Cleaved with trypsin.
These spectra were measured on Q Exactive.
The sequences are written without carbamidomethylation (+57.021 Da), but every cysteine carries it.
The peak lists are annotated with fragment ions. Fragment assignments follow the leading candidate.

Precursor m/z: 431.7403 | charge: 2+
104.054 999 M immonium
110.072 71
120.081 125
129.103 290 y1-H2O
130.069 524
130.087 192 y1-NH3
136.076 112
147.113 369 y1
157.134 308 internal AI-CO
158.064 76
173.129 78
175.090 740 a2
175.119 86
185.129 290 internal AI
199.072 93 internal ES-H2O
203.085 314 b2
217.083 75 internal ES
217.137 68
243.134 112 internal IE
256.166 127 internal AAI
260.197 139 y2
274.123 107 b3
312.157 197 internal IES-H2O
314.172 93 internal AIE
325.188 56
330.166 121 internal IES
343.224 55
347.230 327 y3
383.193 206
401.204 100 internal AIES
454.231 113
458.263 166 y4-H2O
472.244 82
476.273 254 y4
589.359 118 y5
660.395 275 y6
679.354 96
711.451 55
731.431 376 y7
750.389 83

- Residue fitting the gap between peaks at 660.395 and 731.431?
  They sit 71.036 apart, and that matches alanine (A) (residue mass 71.037).

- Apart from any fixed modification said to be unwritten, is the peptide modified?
  No reportable modification.

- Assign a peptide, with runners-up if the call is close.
  MAAIESIK, 99%

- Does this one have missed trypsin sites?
  Zero missed sites.

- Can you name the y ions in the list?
  y1, y2, y3, y4, y5, y6 and y7.

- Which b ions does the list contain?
  b2 and b3.